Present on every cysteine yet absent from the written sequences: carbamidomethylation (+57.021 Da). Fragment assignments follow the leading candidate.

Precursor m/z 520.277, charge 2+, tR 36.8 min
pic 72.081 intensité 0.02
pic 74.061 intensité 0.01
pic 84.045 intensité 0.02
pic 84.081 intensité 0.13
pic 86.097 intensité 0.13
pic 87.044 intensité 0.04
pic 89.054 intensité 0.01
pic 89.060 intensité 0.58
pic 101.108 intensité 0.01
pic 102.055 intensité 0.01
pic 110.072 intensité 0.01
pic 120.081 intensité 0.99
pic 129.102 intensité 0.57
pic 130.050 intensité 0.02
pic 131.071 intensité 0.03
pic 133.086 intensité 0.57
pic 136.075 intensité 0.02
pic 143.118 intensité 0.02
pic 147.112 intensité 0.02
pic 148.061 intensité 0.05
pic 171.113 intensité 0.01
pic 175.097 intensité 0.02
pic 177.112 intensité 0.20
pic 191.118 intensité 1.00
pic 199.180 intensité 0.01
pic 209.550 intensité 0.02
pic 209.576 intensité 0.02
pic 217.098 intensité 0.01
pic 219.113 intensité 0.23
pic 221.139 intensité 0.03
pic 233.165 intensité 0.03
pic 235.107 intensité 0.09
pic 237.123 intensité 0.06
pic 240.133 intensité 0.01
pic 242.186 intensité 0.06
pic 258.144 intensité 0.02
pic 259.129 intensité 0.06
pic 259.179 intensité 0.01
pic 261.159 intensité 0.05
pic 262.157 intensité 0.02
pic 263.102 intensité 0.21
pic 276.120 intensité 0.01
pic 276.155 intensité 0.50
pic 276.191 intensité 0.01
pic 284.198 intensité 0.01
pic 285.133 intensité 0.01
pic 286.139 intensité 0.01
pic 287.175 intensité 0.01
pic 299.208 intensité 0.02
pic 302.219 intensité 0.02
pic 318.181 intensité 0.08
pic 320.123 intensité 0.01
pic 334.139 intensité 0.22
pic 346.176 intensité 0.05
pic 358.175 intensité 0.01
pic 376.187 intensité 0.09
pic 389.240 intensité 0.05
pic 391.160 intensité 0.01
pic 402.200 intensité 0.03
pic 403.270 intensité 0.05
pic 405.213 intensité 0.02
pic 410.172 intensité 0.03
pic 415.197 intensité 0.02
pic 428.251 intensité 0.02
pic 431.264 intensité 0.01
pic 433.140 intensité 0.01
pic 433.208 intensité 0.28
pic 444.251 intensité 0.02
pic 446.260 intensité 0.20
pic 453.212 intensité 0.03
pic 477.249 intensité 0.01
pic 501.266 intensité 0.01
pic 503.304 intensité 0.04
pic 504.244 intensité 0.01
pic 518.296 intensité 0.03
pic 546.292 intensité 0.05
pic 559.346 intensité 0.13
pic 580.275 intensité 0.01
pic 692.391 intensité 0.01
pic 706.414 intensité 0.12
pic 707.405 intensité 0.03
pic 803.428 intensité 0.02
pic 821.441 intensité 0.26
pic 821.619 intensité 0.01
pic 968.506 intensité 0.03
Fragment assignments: 148.061 (y1); 276.155 (y2); 389.240 (y3); 446.260 (y4); 559.346 (y5); 706.414 (y6); 821.441 (y7); 968.506 (y8); 219.113 (b2); 334.139 (b3); 130.050 (y1-H2O); 258.144 (y2-H2O); 259.129 (y2-NH3); 428.251 (y4-H2O); 803.428 (y7-H2O); 191.118 (a2); 143.118 (int LG-CO); 171.113 (int LG); 233.165 (int FL-CO); 235.107 (int FD-CO); 242.186 (int IK); 261.159 (int FL); 263.102 (int FD); 284.198 (int LGI); 299.208 (int GIK); 318.181 (int FLG); 376.187 (int DFL); 410.172 (int FDF); 431.264 (int FLGI); 433.208 (int DFLG); 84.045 (imm. E-H2O); 84.081 (imm. K-NH3); 86.097 (imm. L/I); 101.108 (imm. K); 102.055 (imm. E); 120.081 (imm. F)
Possible identities:
1. AFDFLGIKE (99%)
Modifications: none
Formula: C50H74N10O14
Calculated monoisotopic mass: 1038.5386 Da
Matched intensity: 65%
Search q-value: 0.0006
From protein: Complement component C9 (C9, A0A384C7Q7)
Location: 561-569

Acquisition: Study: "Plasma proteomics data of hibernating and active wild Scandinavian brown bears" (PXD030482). This one is from Ursus arctos arctos. Experimental condition: material: blood plasma (EDTA); extract: 50K MWCO filter permeate. enzyme=trypsin. The spectra come from Q Exactive HF, and fragmentation was by HCD.